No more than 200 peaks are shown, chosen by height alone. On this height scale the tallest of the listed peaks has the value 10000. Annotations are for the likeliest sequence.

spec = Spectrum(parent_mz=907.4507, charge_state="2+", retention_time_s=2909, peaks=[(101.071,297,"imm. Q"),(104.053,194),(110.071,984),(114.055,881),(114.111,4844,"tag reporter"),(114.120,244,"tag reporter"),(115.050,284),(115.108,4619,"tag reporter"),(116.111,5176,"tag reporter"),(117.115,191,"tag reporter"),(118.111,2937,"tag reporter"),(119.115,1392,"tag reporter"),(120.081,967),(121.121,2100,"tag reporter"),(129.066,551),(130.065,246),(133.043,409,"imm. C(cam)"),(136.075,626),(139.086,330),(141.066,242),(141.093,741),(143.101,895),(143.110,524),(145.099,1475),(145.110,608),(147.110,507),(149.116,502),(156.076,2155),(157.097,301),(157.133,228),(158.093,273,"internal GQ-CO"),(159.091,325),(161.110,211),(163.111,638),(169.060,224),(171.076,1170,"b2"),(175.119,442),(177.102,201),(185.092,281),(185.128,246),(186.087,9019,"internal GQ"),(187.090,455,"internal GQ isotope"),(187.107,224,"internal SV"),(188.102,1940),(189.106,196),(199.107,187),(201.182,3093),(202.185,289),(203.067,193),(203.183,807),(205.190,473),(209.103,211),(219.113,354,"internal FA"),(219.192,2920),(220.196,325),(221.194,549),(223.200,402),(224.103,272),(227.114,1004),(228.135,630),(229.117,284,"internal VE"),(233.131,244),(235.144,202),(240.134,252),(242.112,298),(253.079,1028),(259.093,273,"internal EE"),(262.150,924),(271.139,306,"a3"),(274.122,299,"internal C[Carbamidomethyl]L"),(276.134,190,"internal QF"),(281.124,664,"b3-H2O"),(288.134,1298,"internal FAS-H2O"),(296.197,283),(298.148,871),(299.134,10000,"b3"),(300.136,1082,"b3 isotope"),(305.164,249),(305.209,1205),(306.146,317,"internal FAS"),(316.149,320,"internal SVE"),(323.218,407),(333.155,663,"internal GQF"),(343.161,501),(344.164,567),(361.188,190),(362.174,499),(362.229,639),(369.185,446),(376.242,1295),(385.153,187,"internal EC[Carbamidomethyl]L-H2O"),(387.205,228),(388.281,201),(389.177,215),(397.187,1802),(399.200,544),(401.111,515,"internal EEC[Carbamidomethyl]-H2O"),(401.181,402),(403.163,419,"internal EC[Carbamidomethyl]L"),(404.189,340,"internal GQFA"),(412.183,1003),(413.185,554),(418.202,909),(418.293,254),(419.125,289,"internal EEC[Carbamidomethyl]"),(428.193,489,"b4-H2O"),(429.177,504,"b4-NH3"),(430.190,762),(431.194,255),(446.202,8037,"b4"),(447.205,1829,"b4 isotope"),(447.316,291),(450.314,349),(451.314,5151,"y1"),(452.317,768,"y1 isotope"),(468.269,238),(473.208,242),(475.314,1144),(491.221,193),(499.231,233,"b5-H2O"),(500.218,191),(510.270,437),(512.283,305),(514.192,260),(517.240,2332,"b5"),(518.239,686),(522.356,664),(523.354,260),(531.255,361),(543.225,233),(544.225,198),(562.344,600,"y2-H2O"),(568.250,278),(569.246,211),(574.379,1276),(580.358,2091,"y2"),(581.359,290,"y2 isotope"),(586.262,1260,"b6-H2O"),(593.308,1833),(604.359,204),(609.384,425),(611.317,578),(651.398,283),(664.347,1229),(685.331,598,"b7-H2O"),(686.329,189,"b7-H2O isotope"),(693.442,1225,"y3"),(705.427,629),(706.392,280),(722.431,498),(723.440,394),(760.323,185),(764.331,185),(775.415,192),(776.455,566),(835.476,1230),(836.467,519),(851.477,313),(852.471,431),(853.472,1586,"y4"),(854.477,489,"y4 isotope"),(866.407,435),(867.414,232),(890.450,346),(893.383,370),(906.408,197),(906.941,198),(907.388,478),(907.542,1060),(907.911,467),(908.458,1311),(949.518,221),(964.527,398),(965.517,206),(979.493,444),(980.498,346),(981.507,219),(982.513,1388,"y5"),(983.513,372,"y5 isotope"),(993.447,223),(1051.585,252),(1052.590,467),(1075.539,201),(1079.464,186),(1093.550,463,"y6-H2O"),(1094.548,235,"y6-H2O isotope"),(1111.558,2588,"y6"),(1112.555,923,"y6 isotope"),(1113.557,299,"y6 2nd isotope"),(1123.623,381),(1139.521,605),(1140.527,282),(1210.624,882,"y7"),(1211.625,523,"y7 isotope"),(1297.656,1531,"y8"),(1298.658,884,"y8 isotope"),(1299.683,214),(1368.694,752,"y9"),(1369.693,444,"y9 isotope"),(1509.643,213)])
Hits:
1. [Acetyl]-AGQFASVEEC[Carbamidomethyl]LEK[iTRAQ8plex] | 99%
Modifications: acetylation on the N-terminus, carbamidomethylation on C10 and an iTRAQ 8-plex tag on K13 | Elemental formula: C71[13C]7H124N19[15N]O27S | Monoisotopic mass: 1812.8871 Da | Error: -0.1 ppm | Matched intensity: 55% | Cleavages seen: 11 of 12 | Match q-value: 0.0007

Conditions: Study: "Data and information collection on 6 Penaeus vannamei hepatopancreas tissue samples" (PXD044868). The sample analysed here came from Penaeus vannamei. Sample details: material: hepatopancreas; treatment: white spot syndrome virus infection; time: 12 h post infection. The peptides come from proteins digested with trypsin. Acquisition was done on Q Exactive HF.